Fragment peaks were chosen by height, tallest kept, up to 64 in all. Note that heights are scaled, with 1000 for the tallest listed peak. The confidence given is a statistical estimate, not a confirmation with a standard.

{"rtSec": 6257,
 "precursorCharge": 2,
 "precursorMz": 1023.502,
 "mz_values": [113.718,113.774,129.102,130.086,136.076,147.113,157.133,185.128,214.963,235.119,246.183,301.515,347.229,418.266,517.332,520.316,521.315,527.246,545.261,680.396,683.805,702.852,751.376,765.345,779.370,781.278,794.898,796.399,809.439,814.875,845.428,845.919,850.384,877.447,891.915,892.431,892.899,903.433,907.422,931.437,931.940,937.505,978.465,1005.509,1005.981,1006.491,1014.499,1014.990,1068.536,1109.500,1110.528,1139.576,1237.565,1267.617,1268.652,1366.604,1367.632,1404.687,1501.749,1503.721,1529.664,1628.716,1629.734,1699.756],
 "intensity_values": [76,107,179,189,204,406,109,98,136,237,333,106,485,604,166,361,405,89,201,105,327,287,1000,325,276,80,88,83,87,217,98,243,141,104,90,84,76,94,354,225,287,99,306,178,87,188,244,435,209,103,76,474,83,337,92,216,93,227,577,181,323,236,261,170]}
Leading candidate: ALGDTSPHQAMQEYVATVK
Estimated confidence: 0.99
Competing matches: none found
Molecular formula: C88H140N24O30S | Monoisotopic mass: 2044.9888 Da | Intensity explained: 78% | Backbone bonds with an ion: 16 of 18 | Protein: Acyl-CoA-binding domain-containing protein 6 (ACBD6, E1C483) | Position in protein: 87-105 | Species: Gallus gallus | Observed mass: 2044.989 Da
Fragment assignments:
ion	m/z
y1	147.113
y2	246.183
y3	347.229
y4	418.266
y5	517.332
y6	680.396
y7	809.439
y8	937.505
y9	1068.536
y10	1139.576
y11	1267.617
y12	1404.687
y12²⁺	702.852
y13	1501.749
y13²⁺	751.376
y14²⁺	794.898
y15²⁺	845.428
y17²⁺	931.437
b2	185.128
b6	545.261
b8	779.370
b9	907.422
b10	978.465
b11	1109.500
b12	1237.565
b13	1366.604
b13²⁺	683.805
b14	1529.664
b14²⁺	765.345
b15	1628.716
b15²⁺	814.875
b16	1699.756
b16²⁺	850.384
y1-H2O	129.102
y1-NH3	130.086
b6-H2O	527.246
b17-H2O²⁺	891.915
a2	157.133
parent-H2O²⁺	1014.499
parent-NH3²⁺	1014.990
internal PH	235.119
imm. Y	136.076
y17²⁺+i	931.940

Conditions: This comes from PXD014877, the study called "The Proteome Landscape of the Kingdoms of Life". Conditions of this sample: organism: Gallus gallus; fraction: high-pH fraction 7. The peptides result from digestion with trypsin. Tandem mass spectra were obtained on Q Exactive by means of HCD fragmentation.